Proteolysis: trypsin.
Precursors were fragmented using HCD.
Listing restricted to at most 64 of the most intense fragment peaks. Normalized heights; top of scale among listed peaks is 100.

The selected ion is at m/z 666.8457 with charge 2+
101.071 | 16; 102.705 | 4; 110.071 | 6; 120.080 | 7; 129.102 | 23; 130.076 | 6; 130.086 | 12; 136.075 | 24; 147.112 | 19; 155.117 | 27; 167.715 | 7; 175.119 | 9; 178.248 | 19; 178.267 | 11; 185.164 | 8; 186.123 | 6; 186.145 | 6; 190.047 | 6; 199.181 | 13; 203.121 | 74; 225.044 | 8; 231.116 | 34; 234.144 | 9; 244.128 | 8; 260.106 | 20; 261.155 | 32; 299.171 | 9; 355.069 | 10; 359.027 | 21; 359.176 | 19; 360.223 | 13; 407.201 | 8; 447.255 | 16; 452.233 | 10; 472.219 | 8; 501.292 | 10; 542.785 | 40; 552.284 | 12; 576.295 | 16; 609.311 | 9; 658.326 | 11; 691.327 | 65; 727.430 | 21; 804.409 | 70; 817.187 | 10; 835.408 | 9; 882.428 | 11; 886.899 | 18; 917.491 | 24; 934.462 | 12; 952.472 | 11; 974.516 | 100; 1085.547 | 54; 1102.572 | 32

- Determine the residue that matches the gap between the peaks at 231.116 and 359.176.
  Peak-to-peak difference 128.060; matches glutamine (Q), residue mass 128.059.

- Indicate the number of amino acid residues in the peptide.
  The peptide has 12 residues.

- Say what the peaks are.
  147.112 y(1) +K; 261.155 y(2) +N; 360.223 y(3) +V; 447.255 y(4) +S; 576.295 y(5) +E; 691.327 y(6) +D; 804.409 y(7) +I; 917.491 y(8) +L; 974.516 y(9) +G; 1102.572 y(10) +Q; 231.116 b(2) +VM; 359.176 b(3) +Q; 129.102 y(1)-H2O; 130.086 y(1)-NH3; 244.128 y(2)-NH3; 1085.547 y(10)-NH3; 542.785 y(10)-H2O²⁺; 203.121 a(2); 658.326 precursor-NH3²⁺; 260.106 int MQ; 299.171 int QGL; 101.071 immonium Q

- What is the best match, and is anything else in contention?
  VMQGLIDESVNK
Posterior probability: 99%
Next best: none in contention

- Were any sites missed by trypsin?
  It has none.